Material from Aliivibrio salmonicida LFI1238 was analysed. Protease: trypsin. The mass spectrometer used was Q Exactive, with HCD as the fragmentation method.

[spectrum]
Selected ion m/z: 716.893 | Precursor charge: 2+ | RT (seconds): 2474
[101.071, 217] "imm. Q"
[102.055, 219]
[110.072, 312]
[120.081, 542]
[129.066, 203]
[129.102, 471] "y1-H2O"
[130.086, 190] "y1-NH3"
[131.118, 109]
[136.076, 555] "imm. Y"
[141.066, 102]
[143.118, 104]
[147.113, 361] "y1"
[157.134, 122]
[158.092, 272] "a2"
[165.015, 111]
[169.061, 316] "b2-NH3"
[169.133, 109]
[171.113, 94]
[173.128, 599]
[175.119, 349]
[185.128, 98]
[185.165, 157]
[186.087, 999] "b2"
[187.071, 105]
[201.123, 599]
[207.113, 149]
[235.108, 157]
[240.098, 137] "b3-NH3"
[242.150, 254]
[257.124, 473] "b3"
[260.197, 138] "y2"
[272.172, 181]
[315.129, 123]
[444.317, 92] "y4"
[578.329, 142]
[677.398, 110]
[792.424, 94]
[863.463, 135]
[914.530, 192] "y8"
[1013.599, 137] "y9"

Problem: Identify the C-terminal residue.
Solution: That is lysine (K).

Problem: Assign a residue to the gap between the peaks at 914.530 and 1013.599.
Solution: Measured gap 99.069 versus residue mass 99.068: a match to valine (V).

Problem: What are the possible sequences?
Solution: GQAYVDNLQALIK
ID confidence: 99%

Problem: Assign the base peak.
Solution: The annotation at m/z 186.087 is b2, which stands for the first 2 residues (GQ), charge 1+.

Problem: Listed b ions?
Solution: b2 and b3.

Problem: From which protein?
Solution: Exported amidase (VSAL_I1243, B6EJY1), residues 266 to 278.